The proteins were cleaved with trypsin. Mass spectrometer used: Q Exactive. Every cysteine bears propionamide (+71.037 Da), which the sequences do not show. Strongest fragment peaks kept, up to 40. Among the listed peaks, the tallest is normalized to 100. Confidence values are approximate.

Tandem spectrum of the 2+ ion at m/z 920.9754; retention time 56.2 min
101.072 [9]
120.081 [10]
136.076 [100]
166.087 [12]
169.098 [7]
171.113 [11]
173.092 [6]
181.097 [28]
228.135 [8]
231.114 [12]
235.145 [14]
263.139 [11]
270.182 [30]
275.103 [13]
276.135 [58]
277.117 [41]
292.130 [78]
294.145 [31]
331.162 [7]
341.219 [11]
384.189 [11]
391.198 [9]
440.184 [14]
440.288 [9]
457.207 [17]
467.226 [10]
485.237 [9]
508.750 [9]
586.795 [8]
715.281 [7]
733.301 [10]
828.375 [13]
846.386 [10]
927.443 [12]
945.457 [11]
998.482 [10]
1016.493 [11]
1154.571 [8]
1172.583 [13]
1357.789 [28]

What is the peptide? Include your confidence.
1) ATGTATDDIVAVGLVYQF [0.99]

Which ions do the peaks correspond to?
101.07 -> Imm-Q, 120.08 -> Imm-F, 136.08 -> Imm-Y, 166.09 -> y1, 171.11 -> int VA, 173.09 -> b2, 228.14 -> int AVG, 235.15 -> int VY-CO, 263.14 -> int VY, 270.18 -> int VAV, 276.14 -> y2-H2O, 277.12 -> y2-NH3, 292.13 -> int YQ, 294.15 -> y2, 331.16 -> b4, 341.22 -> int AVGL, 384.19 -> b5-H2O, 391.20 -> int VYQ, 440.18 -> y3-NH3, 457.21 -> y3, 485.24 -> b6-H2O, 733.30 -> b8, 828.38 -> b9-H2O, 846.39 -> b9, 927.44 -> b10-H2O, 945.46 -> b10, 998.48 -> b11-H2O, 1016.49 -> b11, 1154.57 -> b13-H2O, 1172.58 -> b13

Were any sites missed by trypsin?
None.

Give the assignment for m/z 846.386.
m/z 846.386 = b9; the first 9 residues (ATGTATDDI), charge 1+.

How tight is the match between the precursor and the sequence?
Theoretical m/z = 920.9700, thus error = +5.9 ppm.